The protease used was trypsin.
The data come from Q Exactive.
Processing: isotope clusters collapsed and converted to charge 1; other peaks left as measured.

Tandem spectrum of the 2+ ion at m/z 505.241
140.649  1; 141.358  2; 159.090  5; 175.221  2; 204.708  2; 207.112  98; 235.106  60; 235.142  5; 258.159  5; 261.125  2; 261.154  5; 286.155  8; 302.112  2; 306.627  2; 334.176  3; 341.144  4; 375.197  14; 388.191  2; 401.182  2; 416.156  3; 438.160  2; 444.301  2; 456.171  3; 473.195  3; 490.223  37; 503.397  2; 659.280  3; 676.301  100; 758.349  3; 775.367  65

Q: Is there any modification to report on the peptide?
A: Modifications to report: none.

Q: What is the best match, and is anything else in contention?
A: AYVWDNNK
Reliability: firm

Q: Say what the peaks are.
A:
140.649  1 ?; 141.358  2 ?; 159.090  5 imm(W); 175.221  2 ?; 204.708  2 ?; 207.112  98 a2; 235.106  60 b2; 235.142  5 ?; 258.159  5 internal-VW-CO; 261.125  2 ?; 261.154  5 y2; 286.155  8 internal-VW; 302.112  2 internal-WD; 306.627  2 ?; 334.176  3 b3; 341.144  4 ?; 375.197  14 y3; 388.191  2 y6²⁺; 401.182  2 internal-VWD; 416.156  3 internal-WDN; 438.160  2 ?; 444.301  2 ?; 456.171  3 ?; 473.195  3 y4-NH3; 490.223  37 y4; 503.397  2 ?; 659.280  3 y5-NH3; 676.301  100 y5; 758.349  3 y6-NH3; 775.367  65 y6

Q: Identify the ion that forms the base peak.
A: Assignment for m/z 676.301: y5, i.e. the last 5 residues (WDNNK), charge 1+.

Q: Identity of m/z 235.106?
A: m/z 235.106 is assigned as b2, that is, the first 2 residues (AY), charge 1+.